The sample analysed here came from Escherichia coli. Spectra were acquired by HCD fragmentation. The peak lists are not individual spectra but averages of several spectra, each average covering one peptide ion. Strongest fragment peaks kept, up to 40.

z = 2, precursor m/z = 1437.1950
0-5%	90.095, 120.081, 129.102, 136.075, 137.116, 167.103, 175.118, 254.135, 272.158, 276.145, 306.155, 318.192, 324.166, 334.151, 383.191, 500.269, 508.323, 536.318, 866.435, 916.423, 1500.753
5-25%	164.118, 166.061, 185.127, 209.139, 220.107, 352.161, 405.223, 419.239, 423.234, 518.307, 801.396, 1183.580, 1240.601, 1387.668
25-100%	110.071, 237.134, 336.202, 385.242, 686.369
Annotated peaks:
H immonium	110.07
F immonium	120.08
Y immonium	136.08
y1	185.13
a2	209.14
b2	237.13
y2	272.16
HVS-H2O internal	306.16
b3-H2O	318.19
HVS internal	324.17
b3	336.20
PGID internal	383.19
y3	385.24
b4-H2O	405.22
b4	423.23
y4	500.27
a5	508.32
b5-H2O	518.31
b5	536.32
y6	686.37
y7	801.40
b8	866.44
y8	916.42
y11	1183.58
y12	1240.60
y13	1387.67
y14	1500.75
Plausible peptides:
  VHVSISNEGADTYLFGPGIDDSVDLSR[+10.0083] 99%
PTMs: a heavy SILAC label on R27 | Theoretical neutral mass: 2872.3755 Da | Taxon: Escherichia coli | Order not shown by the fragments: V1-H2, S6-E8, G9-Y13, P17-I19, S22-V23